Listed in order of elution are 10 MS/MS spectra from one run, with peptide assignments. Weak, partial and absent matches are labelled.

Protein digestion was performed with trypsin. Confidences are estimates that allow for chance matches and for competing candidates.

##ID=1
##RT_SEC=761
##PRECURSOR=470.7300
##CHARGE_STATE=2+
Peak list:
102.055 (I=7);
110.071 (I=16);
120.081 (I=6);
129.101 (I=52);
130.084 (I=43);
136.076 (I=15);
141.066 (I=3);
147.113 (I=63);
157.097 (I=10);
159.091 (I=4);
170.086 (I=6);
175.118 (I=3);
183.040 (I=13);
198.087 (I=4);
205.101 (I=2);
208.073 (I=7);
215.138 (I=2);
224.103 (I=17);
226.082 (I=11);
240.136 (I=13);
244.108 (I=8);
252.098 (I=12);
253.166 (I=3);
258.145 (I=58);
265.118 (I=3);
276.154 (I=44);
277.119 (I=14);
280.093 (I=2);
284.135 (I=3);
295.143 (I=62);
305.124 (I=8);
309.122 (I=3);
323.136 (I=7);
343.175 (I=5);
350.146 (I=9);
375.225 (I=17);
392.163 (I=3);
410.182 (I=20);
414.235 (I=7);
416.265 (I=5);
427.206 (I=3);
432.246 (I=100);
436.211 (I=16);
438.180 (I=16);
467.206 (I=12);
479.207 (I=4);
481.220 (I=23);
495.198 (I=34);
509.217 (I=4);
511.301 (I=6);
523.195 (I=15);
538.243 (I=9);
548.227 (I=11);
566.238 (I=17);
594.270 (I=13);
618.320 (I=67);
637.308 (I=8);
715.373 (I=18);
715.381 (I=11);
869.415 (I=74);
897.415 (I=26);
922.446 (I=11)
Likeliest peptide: AD[-18.0106]GPWGVEK
Estimated probability: 90%
Modified residues: dehydration on D2 | Chemical formula: C43H61N11O13
Annotated peaks:
m/z 432.246: y4
m/z 869.415: y8
m/z 618.320: y5
m/z 147.113: y1
m/z 295.143: a4
m/z 258.145: y2-H2O
m/z 276.154: y2
m/z 130.084: y1-NH3
m/z 481.220: a5
m/z 375.225: y3
m/z 566.238: b6
m/z 438.180: int. D[-18.0106]GPW
m/z 252.098: int. D[-18.0106]GP
m/z 715.381: y6
m/z 548.227: b6-H2O
m/z 226.082: b3
m/z 157.097: int. GV
m/z 538.243: a6
m/z 305.124: b4-H2O
m/z 244.108: int. WG
m/z 102.055: imm E
m/z 208.073: b3-H2O
m/z 323.136: b4
m/z 414.235: y4-H2O
m/z 343.175: int. WGV
m/z 509.217: b5
m/z 159.091: imm W
m/z 198.087: a3
m/z 141.066: a2

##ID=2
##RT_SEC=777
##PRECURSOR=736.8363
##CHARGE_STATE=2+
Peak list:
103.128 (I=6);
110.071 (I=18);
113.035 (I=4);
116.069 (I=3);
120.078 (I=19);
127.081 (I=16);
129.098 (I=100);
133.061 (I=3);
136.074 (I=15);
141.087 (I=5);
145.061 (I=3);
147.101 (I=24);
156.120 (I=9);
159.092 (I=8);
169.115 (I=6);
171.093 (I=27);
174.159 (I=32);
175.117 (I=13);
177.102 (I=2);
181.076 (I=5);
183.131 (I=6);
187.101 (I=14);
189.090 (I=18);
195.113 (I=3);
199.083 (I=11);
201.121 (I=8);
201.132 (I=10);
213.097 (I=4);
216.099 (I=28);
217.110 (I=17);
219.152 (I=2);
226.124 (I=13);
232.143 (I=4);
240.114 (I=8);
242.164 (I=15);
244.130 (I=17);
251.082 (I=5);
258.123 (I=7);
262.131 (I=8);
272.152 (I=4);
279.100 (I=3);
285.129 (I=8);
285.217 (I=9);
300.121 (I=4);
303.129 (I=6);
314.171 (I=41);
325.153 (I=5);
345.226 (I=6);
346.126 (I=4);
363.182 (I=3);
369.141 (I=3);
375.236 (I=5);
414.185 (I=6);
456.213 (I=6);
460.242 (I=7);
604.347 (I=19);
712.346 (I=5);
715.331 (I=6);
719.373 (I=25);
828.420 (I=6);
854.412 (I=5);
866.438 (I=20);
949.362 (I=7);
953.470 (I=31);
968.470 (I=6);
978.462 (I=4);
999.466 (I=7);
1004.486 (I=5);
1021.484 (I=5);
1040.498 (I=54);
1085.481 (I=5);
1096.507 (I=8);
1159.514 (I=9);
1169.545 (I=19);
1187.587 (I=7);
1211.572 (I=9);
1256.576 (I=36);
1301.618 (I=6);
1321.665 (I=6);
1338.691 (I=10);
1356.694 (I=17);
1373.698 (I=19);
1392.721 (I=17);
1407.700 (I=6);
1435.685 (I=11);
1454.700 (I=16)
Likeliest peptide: TNSESSFDTQLSR as its M+1 isotope
Estimated probability: 99%
Modified residues: none | Chemical formula: C59H94N18O26
Annotated peaks:
m/z 1040.498: y9
m/z 1256.576: y11
m/z 953.470: y8
m/z 216.099: b2
m/z 719.373: y6
m/z 866.438: y7
m/z 604.347: y5
m/z 120.078: imm F
m/z 1169.545: y10
m/z 175.117: y1
m/z 303.129: b3
m/z 375.236: y3

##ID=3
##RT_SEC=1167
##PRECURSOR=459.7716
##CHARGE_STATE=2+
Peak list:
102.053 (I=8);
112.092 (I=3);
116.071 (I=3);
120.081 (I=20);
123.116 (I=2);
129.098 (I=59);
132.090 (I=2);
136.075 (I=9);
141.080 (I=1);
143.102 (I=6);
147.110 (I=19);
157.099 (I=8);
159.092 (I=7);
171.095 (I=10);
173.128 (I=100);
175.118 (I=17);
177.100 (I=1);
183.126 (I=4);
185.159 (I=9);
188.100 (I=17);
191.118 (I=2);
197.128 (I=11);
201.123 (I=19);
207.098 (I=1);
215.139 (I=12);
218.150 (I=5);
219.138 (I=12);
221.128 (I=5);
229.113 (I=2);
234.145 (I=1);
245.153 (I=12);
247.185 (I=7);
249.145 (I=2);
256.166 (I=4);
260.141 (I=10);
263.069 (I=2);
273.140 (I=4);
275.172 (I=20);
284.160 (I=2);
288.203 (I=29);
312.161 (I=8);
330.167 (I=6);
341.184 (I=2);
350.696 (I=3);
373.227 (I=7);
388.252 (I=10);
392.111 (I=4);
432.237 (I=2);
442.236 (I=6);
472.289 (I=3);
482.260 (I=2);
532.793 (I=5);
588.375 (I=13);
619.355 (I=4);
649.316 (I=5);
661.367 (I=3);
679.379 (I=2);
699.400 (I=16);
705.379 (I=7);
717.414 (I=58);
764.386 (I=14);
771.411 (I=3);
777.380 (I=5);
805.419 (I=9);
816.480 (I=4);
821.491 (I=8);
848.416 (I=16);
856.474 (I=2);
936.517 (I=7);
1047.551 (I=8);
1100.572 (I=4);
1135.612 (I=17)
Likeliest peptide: TVESLIGAK as its M+1 isotope
Estimated probability: 99%
Modified residues: none | Chemical formula: C40H72N10O14
Annotated peaks:
m/z 173.128: a2
m/z 717.414: y7
m/z 275.172: y3
m/z 201.123: b2
m/z 147.110: y1
m/z 699.400: y7-H2O
m/z 588.375: y6
m/z 388.252: y4
m/z 312.161: b3-H2O
m/z 330.167: b3
m/z 218.150: y2
m/z 816.480: y8
m/z 350.696: y7-NH3++
m/z 771.411: b8

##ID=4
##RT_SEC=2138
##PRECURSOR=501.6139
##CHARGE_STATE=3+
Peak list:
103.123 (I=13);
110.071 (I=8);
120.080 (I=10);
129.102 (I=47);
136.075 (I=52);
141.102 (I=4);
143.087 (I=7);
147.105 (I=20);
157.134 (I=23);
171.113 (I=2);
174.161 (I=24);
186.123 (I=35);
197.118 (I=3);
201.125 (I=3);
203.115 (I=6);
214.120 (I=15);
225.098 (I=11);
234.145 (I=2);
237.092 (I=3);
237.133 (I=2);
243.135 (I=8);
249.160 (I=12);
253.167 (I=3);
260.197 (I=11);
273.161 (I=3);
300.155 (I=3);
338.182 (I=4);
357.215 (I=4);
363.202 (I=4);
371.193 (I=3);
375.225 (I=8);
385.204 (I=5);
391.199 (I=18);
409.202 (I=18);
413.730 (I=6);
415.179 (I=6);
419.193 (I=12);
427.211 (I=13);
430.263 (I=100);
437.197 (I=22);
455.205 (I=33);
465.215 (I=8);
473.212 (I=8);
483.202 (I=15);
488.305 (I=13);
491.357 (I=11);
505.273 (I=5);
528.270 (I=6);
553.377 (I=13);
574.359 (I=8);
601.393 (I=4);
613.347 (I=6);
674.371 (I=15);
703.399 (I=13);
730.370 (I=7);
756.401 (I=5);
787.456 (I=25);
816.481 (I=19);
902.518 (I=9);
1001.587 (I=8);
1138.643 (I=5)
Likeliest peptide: YLSHVEATILEVK as its M+1 isotope
Estimated probability: 95%
Modified residues: none | Chemical formula: C69H112N16O21
Annotated peaks:
m/z 136.075: imm Y
m/z 129.102: y1-H2O
m/z 488.305: y4
m/z 249.160: a2
m/z 902.518: y8
m/z 1001.587: y9
m/z 110.071: imm H
m/z 375.225: y3
m/z 613.347: y11++
m/z 1138.643: y10
m/z 357.215: y3-H2O
m/z 601.393: y5

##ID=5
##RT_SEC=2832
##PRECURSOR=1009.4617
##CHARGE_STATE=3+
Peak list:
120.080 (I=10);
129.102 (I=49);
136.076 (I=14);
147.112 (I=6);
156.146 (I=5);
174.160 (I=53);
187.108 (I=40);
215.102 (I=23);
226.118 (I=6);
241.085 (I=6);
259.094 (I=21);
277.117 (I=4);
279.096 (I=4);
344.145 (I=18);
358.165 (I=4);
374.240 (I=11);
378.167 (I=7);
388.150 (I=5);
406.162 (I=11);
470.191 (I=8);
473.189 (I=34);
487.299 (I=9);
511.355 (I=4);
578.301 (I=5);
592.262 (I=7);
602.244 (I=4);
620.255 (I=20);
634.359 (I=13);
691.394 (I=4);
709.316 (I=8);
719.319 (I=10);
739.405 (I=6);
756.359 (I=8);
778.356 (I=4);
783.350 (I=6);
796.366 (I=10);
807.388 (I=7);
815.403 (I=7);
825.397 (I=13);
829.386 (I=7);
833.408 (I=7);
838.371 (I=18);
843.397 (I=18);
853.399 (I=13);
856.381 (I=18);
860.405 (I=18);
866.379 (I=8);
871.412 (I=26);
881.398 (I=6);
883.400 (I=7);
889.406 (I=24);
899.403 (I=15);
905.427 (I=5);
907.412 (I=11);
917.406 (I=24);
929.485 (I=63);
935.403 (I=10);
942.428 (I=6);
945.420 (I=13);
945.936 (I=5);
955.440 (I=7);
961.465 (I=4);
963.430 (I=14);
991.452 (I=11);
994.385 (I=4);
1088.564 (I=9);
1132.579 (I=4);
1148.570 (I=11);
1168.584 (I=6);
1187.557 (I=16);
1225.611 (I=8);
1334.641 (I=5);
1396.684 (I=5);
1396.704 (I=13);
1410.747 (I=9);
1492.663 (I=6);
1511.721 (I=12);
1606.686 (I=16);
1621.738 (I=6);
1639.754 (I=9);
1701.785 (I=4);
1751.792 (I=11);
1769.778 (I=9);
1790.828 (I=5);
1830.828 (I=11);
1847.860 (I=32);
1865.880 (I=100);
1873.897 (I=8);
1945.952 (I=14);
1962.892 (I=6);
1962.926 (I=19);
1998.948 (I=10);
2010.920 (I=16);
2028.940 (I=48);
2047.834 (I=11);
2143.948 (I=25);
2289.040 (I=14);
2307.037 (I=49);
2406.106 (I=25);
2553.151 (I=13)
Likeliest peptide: DVEEFVYDYPQEN[+0.9840]GNHTDTHFLNIK as its M+1 isotope
Estimated probability: 90%
Modified residues: deamidation on N13 | Chemical formula: C135H189N33O47
Annotated peaks:
m/z 1865.880: y16
m/z 2307.037: y19
m/z 129.102: y1-H2O
m/z 2028.940: y17
m/z 187.108: a2
m/z 473.189: b4
m/z 1847.860: y16-H2O
m/z 2406.106: y20
m/z 2143.948: y18
m/z 215.102: b2
m/z 259.094: int. EE
m/z 620.255: b5
m/z 344.145: b3
m/z 2010.920: y17-H2O
m/z 2289.040: y19-H2O
m/z 136.076: imm Y
m/z 1396.704: y12
m/z 2553.151: y21
m/z 1511.721: y13
m/z 406.162: int. EEF
m/z 374.240: y3
m/z 1751.792: y15-NH3
m/z 120.080: imm F
m/z 719.319: b6
m/z 1088.564: y9
m/z 470.191: int. PQEN[+0.9840]
m/z 1225.611: y10
m/z 756.359: y13++
m/z 378.167: int. VYD
m/z 592.262: a5
m/z 147.112: y1
m/z 226.118: int. PQ
m/z 388.150: int. EEF-H2O
m/z 279.096: int. YD
m/z 277.117: int. EF
m/z 602.244: b5-H2O

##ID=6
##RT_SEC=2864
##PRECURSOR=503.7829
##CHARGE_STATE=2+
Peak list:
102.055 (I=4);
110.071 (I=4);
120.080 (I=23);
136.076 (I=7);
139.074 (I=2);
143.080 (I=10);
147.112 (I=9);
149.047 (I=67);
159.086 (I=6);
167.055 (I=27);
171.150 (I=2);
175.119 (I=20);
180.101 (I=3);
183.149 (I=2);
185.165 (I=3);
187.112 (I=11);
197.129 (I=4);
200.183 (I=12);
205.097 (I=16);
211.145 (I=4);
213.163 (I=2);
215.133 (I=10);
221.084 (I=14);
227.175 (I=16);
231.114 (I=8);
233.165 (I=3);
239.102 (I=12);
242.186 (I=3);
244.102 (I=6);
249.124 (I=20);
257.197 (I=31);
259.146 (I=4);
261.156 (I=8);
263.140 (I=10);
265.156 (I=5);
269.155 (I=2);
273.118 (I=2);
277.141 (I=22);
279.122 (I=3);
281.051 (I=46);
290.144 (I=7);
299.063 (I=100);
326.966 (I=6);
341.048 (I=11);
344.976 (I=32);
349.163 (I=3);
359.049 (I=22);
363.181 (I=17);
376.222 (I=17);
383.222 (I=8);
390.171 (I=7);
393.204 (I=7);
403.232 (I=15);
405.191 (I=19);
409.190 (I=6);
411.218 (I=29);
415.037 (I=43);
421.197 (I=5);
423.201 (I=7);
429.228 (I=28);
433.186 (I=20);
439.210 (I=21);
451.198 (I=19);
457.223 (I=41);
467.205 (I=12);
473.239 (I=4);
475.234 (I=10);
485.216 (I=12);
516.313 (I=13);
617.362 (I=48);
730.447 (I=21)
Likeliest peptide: EFITLLDR
Estimated probability: 99%
Modified residues: none | Chemical formula: C46H75N11O14
Annotated peaks:
m/z 617.362: y5
m/z 120.080: imm F
m/z 730.447: y6
m/z 249.124: a2
m/z 175.119: y1
m/z 403.232: y3
m/z 516.313: y4
m/z 290.144: y2
m/z 473.239: b4-H2O
m/z 102.055: a1
m/z 273.118: y2-NH3

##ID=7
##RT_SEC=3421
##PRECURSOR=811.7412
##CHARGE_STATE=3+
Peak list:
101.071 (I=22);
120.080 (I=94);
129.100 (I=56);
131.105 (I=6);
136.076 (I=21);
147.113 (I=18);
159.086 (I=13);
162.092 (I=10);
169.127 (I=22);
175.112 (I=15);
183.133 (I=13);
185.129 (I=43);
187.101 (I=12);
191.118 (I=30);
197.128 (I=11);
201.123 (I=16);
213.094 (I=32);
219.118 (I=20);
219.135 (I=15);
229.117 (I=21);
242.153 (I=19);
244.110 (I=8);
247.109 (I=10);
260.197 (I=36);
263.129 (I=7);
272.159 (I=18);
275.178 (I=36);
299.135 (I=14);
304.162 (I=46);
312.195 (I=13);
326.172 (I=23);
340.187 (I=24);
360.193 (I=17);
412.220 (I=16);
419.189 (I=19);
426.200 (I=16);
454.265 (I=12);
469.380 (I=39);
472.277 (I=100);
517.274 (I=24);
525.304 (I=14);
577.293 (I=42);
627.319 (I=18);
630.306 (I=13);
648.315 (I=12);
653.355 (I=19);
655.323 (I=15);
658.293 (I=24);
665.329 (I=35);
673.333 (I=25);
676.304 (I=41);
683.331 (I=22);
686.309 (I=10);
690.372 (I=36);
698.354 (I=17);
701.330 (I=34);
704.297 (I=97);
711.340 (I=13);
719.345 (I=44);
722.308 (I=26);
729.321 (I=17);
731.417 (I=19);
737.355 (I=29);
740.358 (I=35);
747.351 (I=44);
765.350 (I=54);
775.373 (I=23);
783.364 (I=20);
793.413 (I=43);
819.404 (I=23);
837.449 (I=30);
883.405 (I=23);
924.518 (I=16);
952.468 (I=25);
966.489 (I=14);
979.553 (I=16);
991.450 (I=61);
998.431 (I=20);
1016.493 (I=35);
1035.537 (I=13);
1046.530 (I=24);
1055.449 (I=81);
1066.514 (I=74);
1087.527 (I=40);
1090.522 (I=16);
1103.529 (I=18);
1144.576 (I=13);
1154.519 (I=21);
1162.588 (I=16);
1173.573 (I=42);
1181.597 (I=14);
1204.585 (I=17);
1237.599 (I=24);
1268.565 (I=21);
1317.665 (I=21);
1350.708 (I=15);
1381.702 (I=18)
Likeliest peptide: ALSQPSNLLQLNVGN[+0.9840]AM[+15.9949]FVDER
Estimated probability: 99%
Modified residues: deamidation on N15 and oxidation on M17 | Chemical formula: C104H169N29O36S
Annotated peaks:
m/z 120.080: imm F
m/z 1055.449: y9
m/z 991.450: y9-CH4SO
m/z 304.162: y2
m/z 793.413: b8-H2O
m/z 185.129: b2
m/z 665.329: y5
m/z 819.404: y7-CH4SO
m/z 883.405: y7
m/z 101.071: imm Q
m/z 1268.565: y11
m/z 1154.519: y10
m/z 998.431: y8
m/z 419.189: y3
m/z 272.159: b3
m/z 698.354: b7
m/z 1090.522: y10-CH4SO
m/z 924.518: b9
m/z 412.220: int. PSNL
m/z 525.304: int. PSNLL
m/z 299.135: int. PSN
m/z 1181.597: y21++
m/z 1035.537: b10-NH3

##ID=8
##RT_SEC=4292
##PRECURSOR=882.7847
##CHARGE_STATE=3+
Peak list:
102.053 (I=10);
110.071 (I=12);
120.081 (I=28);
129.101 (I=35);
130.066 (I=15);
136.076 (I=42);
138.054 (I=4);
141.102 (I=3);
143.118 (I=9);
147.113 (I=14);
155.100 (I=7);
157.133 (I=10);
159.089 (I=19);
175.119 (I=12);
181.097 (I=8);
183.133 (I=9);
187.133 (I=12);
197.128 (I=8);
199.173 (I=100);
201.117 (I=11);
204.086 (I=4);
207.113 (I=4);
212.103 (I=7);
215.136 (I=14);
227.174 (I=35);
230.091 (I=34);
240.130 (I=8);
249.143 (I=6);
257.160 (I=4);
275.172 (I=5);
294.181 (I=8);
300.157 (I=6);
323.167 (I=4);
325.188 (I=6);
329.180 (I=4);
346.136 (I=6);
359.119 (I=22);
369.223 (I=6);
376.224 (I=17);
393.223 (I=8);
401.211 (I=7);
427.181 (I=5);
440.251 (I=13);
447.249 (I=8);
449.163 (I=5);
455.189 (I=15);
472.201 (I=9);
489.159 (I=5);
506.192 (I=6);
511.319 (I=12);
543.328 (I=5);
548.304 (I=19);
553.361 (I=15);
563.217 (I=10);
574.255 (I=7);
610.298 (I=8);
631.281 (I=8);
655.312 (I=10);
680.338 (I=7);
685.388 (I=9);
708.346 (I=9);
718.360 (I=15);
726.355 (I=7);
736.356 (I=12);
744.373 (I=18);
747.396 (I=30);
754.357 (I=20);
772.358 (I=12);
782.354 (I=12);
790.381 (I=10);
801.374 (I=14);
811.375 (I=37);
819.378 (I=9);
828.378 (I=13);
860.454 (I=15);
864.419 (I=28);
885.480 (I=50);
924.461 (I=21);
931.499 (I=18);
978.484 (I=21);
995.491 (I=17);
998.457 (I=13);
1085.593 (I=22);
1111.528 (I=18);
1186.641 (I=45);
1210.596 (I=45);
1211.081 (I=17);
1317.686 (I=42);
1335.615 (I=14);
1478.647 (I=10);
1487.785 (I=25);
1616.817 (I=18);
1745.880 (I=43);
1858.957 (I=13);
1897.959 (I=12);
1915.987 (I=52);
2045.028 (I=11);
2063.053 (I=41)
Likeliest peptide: FKVEESYDLVPTLQALGM[+15.9949]VDAFR as its M+2 isotope
Estimated probability: 85%
Other possibilities: FKVEESYDLVPTLQ[+0.9840]ALGM[+15.9949]VDAFR as its M+1 isotope (prob. 5%)
Deamidation and a 13C precursor both add about 1 Da.
Modified residues: oxidation on M18 | Chemical formula: C120H186N28O37S
Annotated peaks (first sequence):
m/z 1210.596: b10
m/z 136.076: imm Y
m/z 811.375: y7
m/z 120.081: imm F
m/z 924.461: y8
m/z 754.357: y6
m/z 1111.528: b9
m/z 931.499: y9-CH4SO
m/z 995.491: y9
m/z 175.119: y1
m/z 102.053: imm E
m/z 393.223: y3

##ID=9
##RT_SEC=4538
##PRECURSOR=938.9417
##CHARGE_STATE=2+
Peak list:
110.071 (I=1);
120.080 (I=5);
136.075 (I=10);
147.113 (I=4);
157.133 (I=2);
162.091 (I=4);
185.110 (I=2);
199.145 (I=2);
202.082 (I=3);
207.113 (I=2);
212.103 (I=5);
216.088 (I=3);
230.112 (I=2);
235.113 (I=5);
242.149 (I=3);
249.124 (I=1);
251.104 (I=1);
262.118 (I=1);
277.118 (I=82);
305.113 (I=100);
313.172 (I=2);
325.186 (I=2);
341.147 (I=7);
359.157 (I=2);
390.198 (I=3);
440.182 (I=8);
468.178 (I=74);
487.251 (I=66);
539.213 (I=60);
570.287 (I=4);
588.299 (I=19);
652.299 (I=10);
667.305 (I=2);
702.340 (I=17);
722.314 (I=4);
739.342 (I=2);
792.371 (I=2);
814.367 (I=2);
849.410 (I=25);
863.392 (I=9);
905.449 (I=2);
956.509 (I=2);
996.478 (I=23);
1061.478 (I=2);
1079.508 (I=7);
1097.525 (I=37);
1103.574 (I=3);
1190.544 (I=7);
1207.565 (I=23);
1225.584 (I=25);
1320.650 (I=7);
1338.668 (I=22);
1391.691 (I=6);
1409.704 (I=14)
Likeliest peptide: [+26.0157]-DYYALQTFFNTPNEK
Estimated probability: 90%
Modified residues: an acetaldehyde adduct on the N-terminus
Annotated peaks:
m/z 305.113: b2
m/z 277.118: a2
m/z 468.178: b3
m/z 487.251: y4
m/z 539.213: b4
m/z 1097.525: y9
m/z 1225.584: y10
m/z 849.410: y7
m/z 996.478: y8
m/z 1207.565: y10-H2O
m/z 1338.668: y11
m/z 588.299: y5
m/z 702.340: y6
m/z 1409.704: y12
m/z 136.075: imm Y
m/z 652.299: b5
m/z 863.392: b7-H2O
m/z 440.182: a3
m/z 1320.650: y11-H2O
m/z 1079.508: y9-H2O
m/z 341.147: int. PNE
m/z 1391.691: y12-H2O
m/z 212.103: int. PN
m/z 120.080: imm F
m/z 147.113: y1
m/z 570.287: y5-H2O
m/z 390.198: y3
m/z 242.149: int. LQ
m/z 230.112: int. QT
m/z 249.124: int. TF
m/z 262.118: int. FN

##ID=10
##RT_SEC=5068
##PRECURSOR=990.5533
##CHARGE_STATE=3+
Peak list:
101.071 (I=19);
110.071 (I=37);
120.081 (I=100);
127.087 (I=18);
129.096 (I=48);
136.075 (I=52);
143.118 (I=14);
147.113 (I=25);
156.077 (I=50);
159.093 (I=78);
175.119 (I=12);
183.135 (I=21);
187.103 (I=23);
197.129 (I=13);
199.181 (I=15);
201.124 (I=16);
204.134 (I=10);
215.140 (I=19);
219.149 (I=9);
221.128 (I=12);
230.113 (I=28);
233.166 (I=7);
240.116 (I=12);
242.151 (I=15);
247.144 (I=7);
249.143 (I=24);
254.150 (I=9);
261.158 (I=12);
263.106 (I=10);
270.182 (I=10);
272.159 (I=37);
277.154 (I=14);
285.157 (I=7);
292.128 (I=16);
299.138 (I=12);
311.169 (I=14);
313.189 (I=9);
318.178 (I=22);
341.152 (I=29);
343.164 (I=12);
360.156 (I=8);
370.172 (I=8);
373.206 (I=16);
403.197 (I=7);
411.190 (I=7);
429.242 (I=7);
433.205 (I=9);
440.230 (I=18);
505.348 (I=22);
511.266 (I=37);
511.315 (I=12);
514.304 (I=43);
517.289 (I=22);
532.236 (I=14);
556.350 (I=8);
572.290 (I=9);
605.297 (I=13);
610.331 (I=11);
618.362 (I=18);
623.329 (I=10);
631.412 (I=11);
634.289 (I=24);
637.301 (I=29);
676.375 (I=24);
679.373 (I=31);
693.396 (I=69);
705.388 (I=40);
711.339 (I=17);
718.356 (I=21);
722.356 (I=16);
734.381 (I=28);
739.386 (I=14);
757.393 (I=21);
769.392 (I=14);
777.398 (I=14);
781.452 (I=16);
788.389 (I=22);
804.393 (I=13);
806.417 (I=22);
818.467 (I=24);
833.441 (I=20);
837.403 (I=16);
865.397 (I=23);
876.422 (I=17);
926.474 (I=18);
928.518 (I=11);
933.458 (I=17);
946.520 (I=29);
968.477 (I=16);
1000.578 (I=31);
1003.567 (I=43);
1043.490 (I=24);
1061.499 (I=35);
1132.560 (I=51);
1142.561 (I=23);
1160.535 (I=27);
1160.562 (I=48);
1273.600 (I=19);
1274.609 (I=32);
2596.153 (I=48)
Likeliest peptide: APSNPLLPPLPGQESLLQIGLVGYPNVGK as its M+1 isotope
Estimated probability: 80%
Other possibilities: APSNPLLPPLPGQESLLQ[+0.9840]IGLVGYPNVGK (prob. 5%)
Deamidation and a 13C precursor both add about 1 Da.
Annotated peaks (first sequence):
m/z 693.396: b7
m/z 136.075: imm Y
m/z 514.304: y5
m/z 1003.567: y10
m/z 1000.578: b10
m/z 946.520: y9
m/z 734.381: y7
m/z 147.113: y1
m/z 676.375: b7-NH3
m/z 249.143: y5-NH3++
m/z 833.441: y8
m/z 101.071: imm Q
m/z 204.134: y2
m/z 370.172: b4